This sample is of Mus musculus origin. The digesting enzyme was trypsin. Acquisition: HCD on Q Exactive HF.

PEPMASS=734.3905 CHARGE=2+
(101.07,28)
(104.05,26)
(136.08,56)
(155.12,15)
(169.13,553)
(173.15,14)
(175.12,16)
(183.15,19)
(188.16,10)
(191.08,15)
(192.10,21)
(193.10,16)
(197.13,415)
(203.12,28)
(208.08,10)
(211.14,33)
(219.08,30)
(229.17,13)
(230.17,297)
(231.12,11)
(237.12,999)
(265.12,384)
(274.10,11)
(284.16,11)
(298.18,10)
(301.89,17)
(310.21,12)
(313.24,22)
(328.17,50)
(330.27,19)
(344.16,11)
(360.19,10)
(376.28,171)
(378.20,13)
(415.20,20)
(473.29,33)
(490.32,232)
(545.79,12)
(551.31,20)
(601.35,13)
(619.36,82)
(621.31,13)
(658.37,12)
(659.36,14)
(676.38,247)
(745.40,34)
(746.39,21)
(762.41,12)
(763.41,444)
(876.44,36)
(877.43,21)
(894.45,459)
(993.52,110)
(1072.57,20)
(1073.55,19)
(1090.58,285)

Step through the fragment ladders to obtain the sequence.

The precursor at m/z 734.3905, charge 2+, has a neutral mass of 1466.766 Da.

The y series is read from the C-terminus and starts from water plus a proton (19.018):
y1 376.28: +357.26 = K(+229.16)
y2 490.32: +114.04 = N
y3 619.36: +129.04 = E
y4 676.38: +57.02 = G
y5 763.41: +87.03 = S
y6 894.45: +131.04 = M
y7 993.52: +99.07 = V
y8 1090.58: +97.06 = P
What is left from the last y ion to MH+: 377.19 = a gap that this step does not resolve

From the N-terminus, the b series, with one proton (1.007) as its origin:
b2 265.12: +264.11 = maybe T + Y; order not shown
b3 378.20: +113.08 = L/I

These singly charged ions give only part of the sequence: <264.11>LPVMSGENK(tmt). Leu and Ile weigh the same, so both are written L.

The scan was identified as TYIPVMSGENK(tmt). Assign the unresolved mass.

TY weighs 264.111, for the gap of 264.11.
The peptide's calculated mass is 1466.764 Da.

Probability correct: 99%
Fragment assignments: 104.05: Imm-M; 136.08: Imm-Y; 169.13: int(PV-28); 183.15: int(IP-28); 191.08: int(MS-28); 197.13: int(PV); 203.12: int(VM-28); 211.14: int(IP); 219.08: int(MS); 230.17: tag ion; 231.12: int(VM); 237.12: a2; 265.12: b2; 274.10: int(SGE); 310.21: int(IPV); 328.17: int(PVM); 360.19: b3-18; 376.28: y1; 378.20: b3; 415.20: int(PVMS); 473.29: y2-17; 490.32: y2; 545.79: y8^2+; 601.35: y3-18; 619.36: y3; 658.37: y4-18; 659.36: y4-17; 676.38: y4; 745.40: y5-18; 746.39: y5-17; 763.41: y5; 876.44: y6-18; 877.43: y6-17; 894.45: y6; 993.52: y7; 1072.57: y8-18; 1073.55: y8-17; 1090.58: y8